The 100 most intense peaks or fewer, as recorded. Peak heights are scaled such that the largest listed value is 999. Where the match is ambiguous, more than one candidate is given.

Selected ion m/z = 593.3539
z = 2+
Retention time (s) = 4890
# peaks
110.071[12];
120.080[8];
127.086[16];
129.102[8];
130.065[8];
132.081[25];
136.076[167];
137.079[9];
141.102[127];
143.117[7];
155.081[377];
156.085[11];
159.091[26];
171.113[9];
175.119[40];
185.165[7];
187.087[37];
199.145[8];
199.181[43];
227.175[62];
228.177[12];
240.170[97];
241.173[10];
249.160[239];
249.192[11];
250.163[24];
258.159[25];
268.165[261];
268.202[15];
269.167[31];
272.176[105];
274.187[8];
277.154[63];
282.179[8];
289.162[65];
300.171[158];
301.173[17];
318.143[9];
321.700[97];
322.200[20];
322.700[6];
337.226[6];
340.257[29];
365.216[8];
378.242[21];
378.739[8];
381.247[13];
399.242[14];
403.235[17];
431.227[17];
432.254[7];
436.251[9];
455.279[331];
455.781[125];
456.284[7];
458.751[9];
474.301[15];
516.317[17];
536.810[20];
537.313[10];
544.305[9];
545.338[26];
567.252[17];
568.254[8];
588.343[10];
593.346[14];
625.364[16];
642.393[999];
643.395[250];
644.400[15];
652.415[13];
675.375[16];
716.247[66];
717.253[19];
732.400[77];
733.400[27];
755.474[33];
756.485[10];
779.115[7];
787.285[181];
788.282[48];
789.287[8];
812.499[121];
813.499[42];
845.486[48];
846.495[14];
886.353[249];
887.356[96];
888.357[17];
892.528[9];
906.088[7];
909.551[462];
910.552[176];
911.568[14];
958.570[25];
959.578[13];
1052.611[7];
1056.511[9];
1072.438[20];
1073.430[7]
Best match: LYPGIPASLVR (secure, 99%)
Modified residues: none
Monoisotopic mass: 1184.6917 Da
Precursor mass error: +1.3 ppm
Bond coverage: 9 of 10
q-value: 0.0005
Protein's organism: Rattus norvegicus
Precursor neutral mass: 1184.693 Da
Residues whose order the peaks leave open: S8-L9
Interpreted peaks:
internal PG-CO 127.086
Imm-Y 136.076
Imm-Y isotope 137.079
internal GI-CO 143.117
internal PG 155.081
internal PG isotope 156.085
internal GI 171.113
y(1) 175.119
a(2) 249.160
a(2) isotope 250.163
internal PGI 268.165
internal PGI isotope 269.167
y(2) 274.187
b(2) 277.154
internal IPA 282.179
internal YPG 318.143
y(6)^2+ 321.700
y(6)^2+ isotope 322.200
y(6)^2+ 2nd isotope 322.700
internal PGIP 365.216
y(7)^2+ 378.242
a(4) 403.235
b(4) 431.227
y(9)^2+ 455.279
y(9)^2+ isotope 455.781
y(9)^2+ 2nd isotope 456.284
y(4) 474.301
y(10)^2+ 536.810
y(10)^2+ isotope 537.313
y(5) 545.338
y(6)-NH3 625.364
y(6) 642.393
y(6) isotope 643.395
y(6) 2nd isotope 644.400
y(7) 755.474
y(8) 812.499
y(8) isotope 813.499
y(9)-NH3 892.528
y(9) 909.551
y(9) isotope 910.552
Likely co-fragmented peptide: LLLLGSGVGTVR, 2+, precursor 592.87. Ions: b(2) 227.175, b(3) 340.257, y(4) 432.254, y(6) 588.343, y(7) 675.375, y(8) 732.400, y(9) 845.486, y(10) 958.570

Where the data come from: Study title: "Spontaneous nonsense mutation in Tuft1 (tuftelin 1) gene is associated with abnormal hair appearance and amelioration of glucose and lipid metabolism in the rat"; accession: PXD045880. The origin of the sample is Rattus norvegicus. The study asks how a spontaneous nonsense mutation in the Tuft1 gene, found in the BXH6 recombinant inbred rat strain, affects glucose and lipid metabolism. Liver proteomes of four wild-type and four Tuft1 mutant BXH6 rats were compared by label-free DDA proteomics. Experimental condition: strain: BXH6 recombinant inbred; material: liver; genotype: wild type. Digestion protease: trypsin. MS instrument: Orbitrap Exploris 480 | fragmentation: HCD.